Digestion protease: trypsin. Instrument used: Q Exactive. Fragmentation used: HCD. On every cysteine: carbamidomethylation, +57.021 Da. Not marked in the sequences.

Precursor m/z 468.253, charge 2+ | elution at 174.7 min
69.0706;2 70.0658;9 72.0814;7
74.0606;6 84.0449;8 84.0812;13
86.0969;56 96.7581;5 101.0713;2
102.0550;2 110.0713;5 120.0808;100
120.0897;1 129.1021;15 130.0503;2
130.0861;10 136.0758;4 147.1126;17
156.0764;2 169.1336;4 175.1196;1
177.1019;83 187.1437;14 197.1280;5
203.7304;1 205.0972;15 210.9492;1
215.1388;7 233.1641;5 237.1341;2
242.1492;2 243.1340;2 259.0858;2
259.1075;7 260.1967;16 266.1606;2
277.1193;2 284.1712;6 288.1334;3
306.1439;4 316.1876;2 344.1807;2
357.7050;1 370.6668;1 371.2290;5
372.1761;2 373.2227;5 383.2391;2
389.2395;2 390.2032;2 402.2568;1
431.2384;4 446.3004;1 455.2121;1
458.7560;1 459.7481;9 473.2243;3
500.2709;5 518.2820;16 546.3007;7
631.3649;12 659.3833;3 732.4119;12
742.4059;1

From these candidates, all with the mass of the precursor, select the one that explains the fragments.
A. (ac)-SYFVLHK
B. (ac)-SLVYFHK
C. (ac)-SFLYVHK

It's C: (ac)-SFLYVHK. Number of matched b and y ions: 3 for A, 5 for B and 8 for C.

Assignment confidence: 0.99
Fragment annotation:
ion	m/z
imm. V	72.08
imm. K-NH3	84.08
imm. L/I	86.10
a1	102.06
imm. H	110.07
imm. F	120.08
y1-H2O	129.10
b1	130.05
y1-NH3	130.09
imm. Y	136.08
y1	147.11
int. VH	237.13
b2-H2O	259.11
y2-H2O	266.16
b2	277.12
y2	284.17
y3	383.24
b3	390.20
parent-NH3 2+	459.75
y4	546.30
y5	659.38